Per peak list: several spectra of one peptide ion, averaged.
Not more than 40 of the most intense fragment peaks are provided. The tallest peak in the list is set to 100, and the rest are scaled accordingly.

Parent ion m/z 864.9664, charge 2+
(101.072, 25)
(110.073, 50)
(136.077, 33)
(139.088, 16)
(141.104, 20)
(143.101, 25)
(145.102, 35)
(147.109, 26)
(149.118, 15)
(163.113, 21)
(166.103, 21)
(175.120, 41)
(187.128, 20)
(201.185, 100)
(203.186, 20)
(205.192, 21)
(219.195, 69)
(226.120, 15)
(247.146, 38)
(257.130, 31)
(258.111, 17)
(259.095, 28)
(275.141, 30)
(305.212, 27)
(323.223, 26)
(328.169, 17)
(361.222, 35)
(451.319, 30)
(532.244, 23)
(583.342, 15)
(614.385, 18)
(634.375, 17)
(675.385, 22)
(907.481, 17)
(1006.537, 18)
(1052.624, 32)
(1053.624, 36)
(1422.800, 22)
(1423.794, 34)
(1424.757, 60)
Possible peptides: {"[iTRAQ8plex]-SELVVMQASGFTR": 0.60, "something else": 0.40}
Peak labels:
* 101.072 = imm(Q)
* 175.120 = y1
* 305.212 = intact tag
* 634.375 = b3

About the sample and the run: The origin of the sample is Escherichia coli. Fragmentation: HCD.